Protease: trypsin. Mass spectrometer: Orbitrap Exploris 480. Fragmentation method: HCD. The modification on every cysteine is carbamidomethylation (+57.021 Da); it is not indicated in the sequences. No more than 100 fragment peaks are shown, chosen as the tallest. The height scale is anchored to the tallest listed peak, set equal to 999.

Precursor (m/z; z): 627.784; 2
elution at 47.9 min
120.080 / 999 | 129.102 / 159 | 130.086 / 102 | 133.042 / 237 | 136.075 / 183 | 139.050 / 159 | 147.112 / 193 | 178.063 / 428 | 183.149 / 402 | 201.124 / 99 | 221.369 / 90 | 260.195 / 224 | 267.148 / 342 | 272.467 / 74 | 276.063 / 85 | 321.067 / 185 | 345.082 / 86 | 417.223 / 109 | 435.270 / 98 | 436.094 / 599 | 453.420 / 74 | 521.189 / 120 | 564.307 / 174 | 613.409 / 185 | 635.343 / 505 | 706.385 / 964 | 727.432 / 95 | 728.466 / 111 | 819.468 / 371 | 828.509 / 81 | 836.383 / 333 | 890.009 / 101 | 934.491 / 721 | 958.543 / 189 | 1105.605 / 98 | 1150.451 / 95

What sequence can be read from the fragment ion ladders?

At charge 2+, a precursor m/z of 627.784 gives a neutral mass of 1253.553 Da.

Start at 19.018 (water plus a proton) and follow the y series from the C-terminus:
y 435.270: +416.252 = an open gap
y 564.307: +129.037 = E
y 635.343: +71.036 = A
y 706.385: +71.042 = A
y 819.468: +113.083 = L/I
y 934.491: +115.023 = D
Gap from the last y ion to MH+: 320.07 = maybe C(+57.02) + C(+57.02)

Reading the b ions from the N-terminus, with a proton (1.007) as the start:
b2 321.067: +320.060 = maybe C(+57.02) + C(+57.02)
b3 436.094: +115.027 = D

What the steps support is [gap 320.060]DLAAE[gap 416.252]; they leave the rest open. I and L are not distinguished.

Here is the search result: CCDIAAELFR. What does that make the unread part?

Gap 320.060 -> C(cam)C(cam) (320.061)
Gap 416.252 -> LFR (416.254)
The peptide's calculated mass is 1253.553 Da.

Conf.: 99%
Explained peaks:
  120.08 F immonium
  706.39 y6
  934.49 y8
  436.09 b3
  635.34 y5
  819.47 y7
  133.04 a1
  321.07 b2
  564.31 y4
  435.27 y3
  276.06 CD internal